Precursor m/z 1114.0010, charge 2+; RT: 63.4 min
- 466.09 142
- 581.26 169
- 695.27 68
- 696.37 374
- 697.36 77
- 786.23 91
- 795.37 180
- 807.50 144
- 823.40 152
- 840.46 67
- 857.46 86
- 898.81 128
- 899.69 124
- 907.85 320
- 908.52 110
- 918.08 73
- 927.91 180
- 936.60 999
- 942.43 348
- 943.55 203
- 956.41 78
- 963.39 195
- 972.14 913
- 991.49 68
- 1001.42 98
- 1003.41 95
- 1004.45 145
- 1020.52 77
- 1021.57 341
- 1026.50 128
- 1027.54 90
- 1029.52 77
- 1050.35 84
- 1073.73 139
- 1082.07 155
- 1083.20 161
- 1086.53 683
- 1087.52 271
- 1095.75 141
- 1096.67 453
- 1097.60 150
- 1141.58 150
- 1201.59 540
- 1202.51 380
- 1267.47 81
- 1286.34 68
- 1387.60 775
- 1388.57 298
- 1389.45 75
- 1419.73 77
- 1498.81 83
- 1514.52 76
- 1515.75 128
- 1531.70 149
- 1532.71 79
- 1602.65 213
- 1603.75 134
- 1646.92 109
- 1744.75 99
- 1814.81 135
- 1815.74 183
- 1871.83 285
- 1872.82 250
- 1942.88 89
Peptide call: GQVAGPDSQWDGSFVDDYGVK (99%)
Mods: none
Molecular formula: C98H139N25O35
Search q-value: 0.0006
Protein: DUF4367 domain-containing protein (SAMN02745229_03984, A0A1M6FWX0)
Position in protein: 75-95
Taxon: Butyrivibrio fibrisolvens
Residues the ladder does not order: G1-Q2, P6-D7, D17-K21
What each peak is: y5 at 581.26, b8-NH3 at 695.27, y6 at 696.37, y6 M+1 at 697.36, y7 at 795.37, b9-NH3 at 823.40, b9 at 840.46, y16^2 at 907.85, y17^2 at 936.60, y8 at 942.43, y8 M+1 at 943.55, y18^2 at 972.14, y19^2 at 1021.57, b10 at 1026.50, b10 M+1 at 1027.54, y9 at 1029.52, y10 at 1086.53, y10 M+1 at 1087.52, b11 at 1141.58, y11 at 1201.59, y11 M+1 at 1202.51, b13-H2O at 1267.47, y12 at 1387.60, y12 M+1 at 1388.57, b15-NH3 at 1514.52, y13 at 1515.75, b15 at 1531.70, b15 M+1 at 1532.71, y14 at 1602.65, y14 M+1 at 1603.75, b17-NH3 at 1744.75, y16 at 1814.81, y16 M+1 at 1815.74, y17 at 1871.83, y17 M+1 at 1872.82, y18 at 1942.88

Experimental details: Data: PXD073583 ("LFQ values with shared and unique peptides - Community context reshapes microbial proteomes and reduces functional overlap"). Synthetic consortia of gut-derived bacteria were grown as single cultures, pairwise cultures and four-member communities in YCFA medium with wheat straw fiber or fructose as the carbon source. Proteomes of cell pellets and supernatants were profiled to test how community partners, versus carbon source, shape each species' protein abundance and functional overlap. The sample: medium: YCFA medium. The enzyme used for digestion was trypsin. Fragmentation type: CID. Fragment masses are of low resolution, good to about 0.5 m/z.